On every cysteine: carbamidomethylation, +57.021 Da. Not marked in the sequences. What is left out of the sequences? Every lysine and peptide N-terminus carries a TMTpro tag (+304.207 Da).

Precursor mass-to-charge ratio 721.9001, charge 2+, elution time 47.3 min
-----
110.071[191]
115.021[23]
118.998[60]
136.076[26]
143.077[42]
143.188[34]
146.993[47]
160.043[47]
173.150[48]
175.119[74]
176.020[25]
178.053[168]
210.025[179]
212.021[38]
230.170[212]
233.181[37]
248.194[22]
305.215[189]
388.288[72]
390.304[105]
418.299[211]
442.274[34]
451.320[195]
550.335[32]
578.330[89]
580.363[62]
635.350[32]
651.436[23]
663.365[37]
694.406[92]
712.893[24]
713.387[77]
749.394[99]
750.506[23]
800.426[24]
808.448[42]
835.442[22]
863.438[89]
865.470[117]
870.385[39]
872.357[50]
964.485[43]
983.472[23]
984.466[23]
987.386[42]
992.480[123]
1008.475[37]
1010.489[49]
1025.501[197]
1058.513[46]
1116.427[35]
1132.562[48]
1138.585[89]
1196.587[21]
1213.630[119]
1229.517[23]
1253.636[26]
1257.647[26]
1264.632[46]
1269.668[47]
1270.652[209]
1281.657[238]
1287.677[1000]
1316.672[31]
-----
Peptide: LCGNNEK, secure, 99%
Modified residues: only the fixed ones
Formula: C48[13C]14H105N13[15N]4O19S
Calculated monoisotopic mass: 1441.7844 Da
Precursor error: +0.8 ppm
Share of listed intensity explained: 34%
Backbone bonds with an ion: 6 of 6
Ion assignments:
305.215,cleaved tag
390.304,a1
418.299,b1
451.320,y1
550.335,a2
578.330,b2
580.363,y2
635.350,b3
694.406,y3
712.893,parent-H2O^2+
713.387,parent-NH3^2+
749.394,b4
808.448,y4
835.442,a5
863.438,b5
865.470,y5
964.485,a6
992.480,b6
1008.475,y6-NH3
1025.501,y6

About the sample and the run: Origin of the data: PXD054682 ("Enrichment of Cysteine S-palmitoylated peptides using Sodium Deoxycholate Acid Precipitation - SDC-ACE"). Organisms in this study: Acyrthosiphon pisum and Mus musculus. The study introduces SDC-ACE, an enrichment method for S-palmitoylated peptides based on their co-precipitation with sodium deoxycholate under acidic conditions. It is applied to mouse brain, to six mouse tissues compared by TMTpro labelling, and to brains of diabetic db/db mice versus wild type. The protein sample was treated with trypsin for digestion. Method used for fragmentation: HCD.